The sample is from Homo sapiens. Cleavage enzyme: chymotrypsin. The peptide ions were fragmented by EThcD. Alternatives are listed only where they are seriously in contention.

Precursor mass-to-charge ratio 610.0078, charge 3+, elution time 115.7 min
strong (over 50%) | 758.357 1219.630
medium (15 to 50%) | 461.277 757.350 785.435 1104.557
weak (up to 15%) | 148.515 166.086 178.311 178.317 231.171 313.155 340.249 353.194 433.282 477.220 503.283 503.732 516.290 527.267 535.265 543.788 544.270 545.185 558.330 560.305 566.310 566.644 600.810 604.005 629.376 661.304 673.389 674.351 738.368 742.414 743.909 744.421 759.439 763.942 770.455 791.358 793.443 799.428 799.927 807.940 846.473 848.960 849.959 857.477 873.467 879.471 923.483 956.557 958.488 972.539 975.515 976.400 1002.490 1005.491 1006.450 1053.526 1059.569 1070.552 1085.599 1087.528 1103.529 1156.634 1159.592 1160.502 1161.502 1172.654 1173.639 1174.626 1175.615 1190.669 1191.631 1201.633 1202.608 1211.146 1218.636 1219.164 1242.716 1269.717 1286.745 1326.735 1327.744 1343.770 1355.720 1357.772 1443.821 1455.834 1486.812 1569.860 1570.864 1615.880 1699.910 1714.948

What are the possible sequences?
1. LEDKGLAEVSKVAEQVL 99%

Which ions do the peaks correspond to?
z15 2+ (785.435), z15+H (1570.864), c7 (744.421), c14 2+ (743.909), c14 (1486.812), z10 (1085.599), z16 2+ (849.959), z11 (1156.634), c15 2+ (807.940), c10 (1059.569), z7 (770.455), c4 (503.283), b16 2+ (848.960), c6 (673.389), z13+H (1327.744), c9 (972.539), c5 (560.305), b12 (1269.717), z15 (1569.860), z13 (1326.735), b15 2+ isotope (799.927), y15 2+ (793.443), z16+H (1699.910), c13 (1357.772), c8 (873.467), z9 (956.557), z14+H (1455.834), y2 (231.171), c12 (1286.745), precursor-H2O 3+ (604.005), b15 2+ (799.428), y11 (1172.654)

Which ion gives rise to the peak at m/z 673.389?
The ion at m/z 673.389 is c6, corresponding to the first 6 residues (LEDKGL), charge 1+.

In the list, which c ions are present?
c4, c5, c6, c7, c8, c9, c10, c12, c13, c14 and c15.

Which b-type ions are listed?
b12, b15 and b16.

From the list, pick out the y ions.
y2, y11 and y15.